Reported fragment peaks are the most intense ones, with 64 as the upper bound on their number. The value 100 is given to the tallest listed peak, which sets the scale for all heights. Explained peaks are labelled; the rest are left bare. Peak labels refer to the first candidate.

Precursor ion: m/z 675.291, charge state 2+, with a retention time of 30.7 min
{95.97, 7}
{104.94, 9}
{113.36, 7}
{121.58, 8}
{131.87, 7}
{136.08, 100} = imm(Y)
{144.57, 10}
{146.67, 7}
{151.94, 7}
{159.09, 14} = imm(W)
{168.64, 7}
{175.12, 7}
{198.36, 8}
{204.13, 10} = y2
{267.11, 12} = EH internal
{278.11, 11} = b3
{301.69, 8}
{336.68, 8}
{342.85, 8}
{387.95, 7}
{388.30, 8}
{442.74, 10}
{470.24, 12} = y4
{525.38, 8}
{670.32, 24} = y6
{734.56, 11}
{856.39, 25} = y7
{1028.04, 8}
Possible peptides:
1. GGYSEWAEHEGK | 90%
Modified residues: none
Molecular formula: C59H80N16O21
Bond coverage: 5 of 11
Neutral mass: 1348.567 Da

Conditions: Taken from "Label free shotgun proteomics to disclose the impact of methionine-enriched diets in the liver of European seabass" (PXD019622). The sample was taken from Dicentrarchus labrax. Experimental condition: material: liver; time: 85 days of feeding. Cleaved with trypsin. Instrument: Q Exactive.